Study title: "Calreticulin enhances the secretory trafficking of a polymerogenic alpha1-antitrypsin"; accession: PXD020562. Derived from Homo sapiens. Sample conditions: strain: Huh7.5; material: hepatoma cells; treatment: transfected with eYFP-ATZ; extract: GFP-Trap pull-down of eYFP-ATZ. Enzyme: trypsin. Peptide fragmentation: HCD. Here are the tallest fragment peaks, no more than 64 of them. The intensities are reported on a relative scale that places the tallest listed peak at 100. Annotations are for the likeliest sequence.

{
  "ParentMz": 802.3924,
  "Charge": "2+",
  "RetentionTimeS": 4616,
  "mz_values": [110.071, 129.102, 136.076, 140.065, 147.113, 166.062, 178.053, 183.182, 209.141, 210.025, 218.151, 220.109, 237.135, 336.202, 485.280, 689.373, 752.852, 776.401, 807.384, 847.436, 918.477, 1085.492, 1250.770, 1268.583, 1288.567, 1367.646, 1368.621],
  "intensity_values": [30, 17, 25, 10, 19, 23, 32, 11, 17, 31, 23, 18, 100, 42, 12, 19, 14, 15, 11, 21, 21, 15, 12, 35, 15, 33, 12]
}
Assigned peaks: y1 +K (147.113) | y2 +A (218.151) | y11 (1268.583) | y12 +V (1367.646) | y13++ +H (752.852) | b2 +VH (237.135) | b3 +V (336.202) | b9 (1085.492) | y1-H2O (129.102) | b12-H2O (1368.621) | a2 (209.141) | imm. H (110.071)
Possible identities: {"VHVTQEDFEMAVAK": "90%"}
Modifications: none | Calculated monoisotopic mass: 1602.7712 Da | Error: -0.6 ppm | Intensity explained: 56% | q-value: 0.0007 | Protein: 26S proteasome regulatory subunit 8 (PSMC5, P62195) | Species: Homo sapiens | Order not shown by the fragments: T4-E9, M10-V12